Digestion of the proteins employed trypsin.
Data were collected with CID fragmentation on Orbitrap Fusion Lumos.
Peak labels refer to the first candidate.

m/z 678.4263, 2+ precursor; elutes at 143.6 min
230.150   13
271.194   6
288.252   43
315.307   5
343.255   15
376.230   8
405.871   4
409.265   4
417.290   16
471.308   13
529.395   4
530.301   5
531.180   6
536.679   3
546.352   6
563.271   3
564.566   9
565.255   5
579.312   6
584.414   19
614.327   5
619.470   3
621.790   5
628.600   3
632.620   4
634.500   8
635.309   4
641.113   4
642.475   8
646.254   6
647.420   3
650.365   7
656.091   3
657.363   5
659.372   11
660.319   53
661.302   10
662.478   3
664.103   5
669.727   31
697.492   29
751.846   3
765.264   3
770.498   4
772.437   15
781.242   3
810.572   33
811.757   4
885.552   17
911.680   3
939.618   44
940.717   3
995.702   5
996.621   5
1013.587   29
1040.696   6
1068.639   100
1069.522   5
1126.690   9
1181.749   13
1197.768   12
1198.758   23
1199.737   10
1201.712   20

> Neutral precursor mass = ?
Mass (neutral) 1354.838 Da, computed as (m/z − 1.00728) × 2.

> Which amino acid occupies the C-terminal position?
Arginine (R)

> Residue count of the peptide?
A total of 9 residues.

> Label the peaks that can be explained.
659.372,y5
772.437,y6
885.552,y7
1013.587,y8
343.255,b1
471.308,b2
584.414,b3
697.492,b4
810.572,b5
939.618,b6
1068.639,b7
1181.749,b8

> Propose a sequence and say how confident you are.
[+229.1629]-LQLLLEELR [very strong]

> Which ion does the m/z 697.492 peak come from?
Assignment for m/z 697.492: b4, i.e. the first 4 residues (LQLL), charge 1+.